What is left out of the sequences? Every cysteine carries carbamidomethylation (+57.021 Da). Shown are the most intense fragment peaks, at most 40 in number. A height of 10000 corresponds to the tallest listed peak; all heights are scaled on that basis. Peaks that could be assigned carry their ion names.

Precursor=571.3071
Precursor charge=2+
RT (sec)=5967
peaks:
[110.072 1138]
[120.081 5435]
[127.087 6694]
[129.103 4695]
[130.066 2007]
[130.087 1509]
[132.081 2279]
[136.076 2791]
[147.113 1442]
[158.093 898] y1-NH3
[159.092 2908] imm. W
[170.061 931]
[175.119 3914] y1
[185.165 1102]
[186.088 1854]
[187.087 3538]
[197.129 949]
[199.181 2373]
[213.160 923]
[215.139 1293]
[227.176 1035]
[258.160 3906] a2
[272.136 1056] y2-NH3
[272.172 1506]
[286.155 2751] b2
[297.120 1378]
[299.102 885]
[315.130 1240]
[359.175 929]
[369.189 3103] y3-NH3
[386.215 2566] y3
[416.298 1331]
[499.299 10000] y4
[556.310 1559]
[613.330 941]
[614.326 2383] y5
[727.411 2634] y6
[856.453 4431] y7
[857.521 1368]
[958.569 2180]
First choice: VWELDLPNR (firm)
Molecular formula: C52H80N14O15
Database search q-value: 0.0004
Protein's organism: Mus musculus
Observed mass: 1140.600 Da

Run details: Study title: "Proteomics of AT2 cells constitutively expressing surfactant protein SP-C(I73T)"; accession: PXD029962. Origin (species): Mus musculus. Conditions of this sample: strain: C57BL/6J; material: isolated lung alveolar type 2 cells; genotype: wild type (WT/CreERT). The proteins underwent trypsin digestion. The instrument was Q Exactive HF, and the fragmentation method was HCD.